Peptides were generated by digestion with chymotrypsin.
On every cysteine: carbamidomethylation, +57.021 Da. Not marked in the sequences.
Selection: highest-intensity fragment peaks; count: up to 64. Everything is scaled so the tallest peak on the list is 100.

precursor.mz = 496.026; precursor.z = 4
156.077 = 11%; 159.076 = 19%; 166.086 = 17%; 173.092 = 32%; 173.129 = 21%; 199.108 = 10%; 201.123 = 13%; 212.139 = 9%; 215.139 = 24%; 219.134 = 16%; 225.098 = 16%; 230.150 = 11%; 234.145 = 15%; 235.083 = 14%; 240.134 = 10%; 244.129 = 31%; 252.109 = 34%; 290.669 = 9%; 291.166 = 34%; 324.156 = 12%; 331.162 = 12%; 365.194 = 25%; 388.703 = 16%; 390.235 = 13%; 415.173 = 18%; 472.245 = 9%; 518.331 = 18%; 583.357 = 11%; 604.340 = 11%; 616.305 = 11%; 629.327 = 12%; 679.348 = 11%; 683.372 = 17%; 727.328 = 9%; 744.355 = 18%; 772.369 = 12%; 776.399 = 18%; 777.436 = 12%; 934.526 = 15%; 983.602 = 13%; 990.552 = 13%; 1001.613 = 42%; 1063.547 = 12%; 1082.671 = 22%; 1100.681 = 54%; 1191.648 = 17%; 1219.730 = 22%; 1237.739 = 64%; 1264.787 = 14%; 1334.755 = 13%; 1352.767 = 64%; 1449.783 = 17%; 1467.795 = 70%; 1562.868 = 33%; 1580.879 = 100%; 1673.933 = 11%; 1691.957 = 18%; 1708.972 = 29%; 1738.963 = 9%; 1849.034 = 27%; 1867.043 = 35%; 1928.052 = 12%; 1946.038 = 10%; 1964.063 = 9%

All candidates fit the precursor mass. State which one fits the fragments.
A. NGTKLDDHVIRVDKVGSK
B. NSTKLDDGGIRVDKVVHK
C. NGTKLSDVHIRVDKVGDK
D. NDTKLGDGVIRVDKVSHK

Choose A, NGTKLDDHVIRVDKVGSK. The b and y ions that match come to 15 for A, 1 for B, 4 for C and 5 for D.

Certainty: 99%
Fragment annotation: {"y2": 234.145, "y3": 291.166, "y4": 390.235, "y5": 518.331, "y9": 1001.613, "y10": 1100.681, "y11": 1237.739, "y12": 1352.767, "y13": 1467.795, "y14": 1580.879, "y15": 1708.972, "y17": 1867.043, "b6": 629.327, "b7": 744.355, "b10³⁺": 365.194, "y9-H2O": 983.602, "y10-H2O": 1082.671, "y11-H2O": 1219.730, "y12-H2O": 1334.755, "y13-H2O": 1449.783, "y14-H2O": 1562.868, "y15-NH3": 1691.957, "y17-H2O": 1849.034, "b7-NH3": 727.328, "int GT": 159.076, "int TK-H2O": 212.139, "int TK": 230.150, "int DK": 244.129}